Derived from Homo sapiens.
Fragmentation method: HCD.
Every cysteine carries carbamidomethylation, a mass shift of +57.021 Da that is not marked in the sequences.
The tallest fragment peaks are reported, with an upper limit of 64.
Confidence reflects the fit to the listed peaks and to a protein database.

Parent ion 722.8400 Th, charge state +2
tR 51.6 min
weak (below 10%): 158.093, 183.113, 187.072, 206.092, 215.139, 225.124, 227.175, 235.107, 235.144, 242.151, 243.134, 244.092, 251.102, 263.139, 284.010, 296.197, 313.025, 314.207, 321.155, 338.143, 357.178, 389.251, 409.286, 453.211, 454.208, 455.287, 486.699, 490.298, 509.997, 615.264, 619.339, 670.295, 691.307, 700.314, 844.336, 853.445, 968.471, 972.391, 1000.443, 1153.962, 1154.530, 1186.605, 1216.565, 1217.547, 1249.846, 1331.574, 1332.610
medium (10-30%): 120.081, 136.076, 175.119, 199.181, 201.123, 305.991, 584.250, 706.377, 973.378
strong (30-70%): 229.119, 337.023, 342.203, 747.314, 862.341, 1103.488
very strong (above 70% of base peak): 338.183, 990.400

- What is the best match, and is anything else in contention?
  LDILQDYMDYR
Conf.: 90%

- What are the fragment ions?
  - 136.076: Imm-Y
- 158.093: y1-NH3
- 175.119: y1
- 199.181: internal-IL-CO
- 201.123: a2
- 227.175: internal-IL
- 229.119: b2
- 242.151: internal-LQ
- 244.092: internal-QD
- 314.207: a3
- 321.155: y2-NH3
- 338.183: y2
- 342.203: b3
- 357.178: internal-LQD
- 453.211: y3
- 455.287: b4
- 486.699: y7-H2O²⁺
- 584.250: y4
- 747.314: y5
- 844.336: y6-H2O
- 862.341: y6
- 972.391: y7-H2O
- 973.378: y7-NH3
- 990.400: y7
- 1103.488: y8
- 1216.565: y9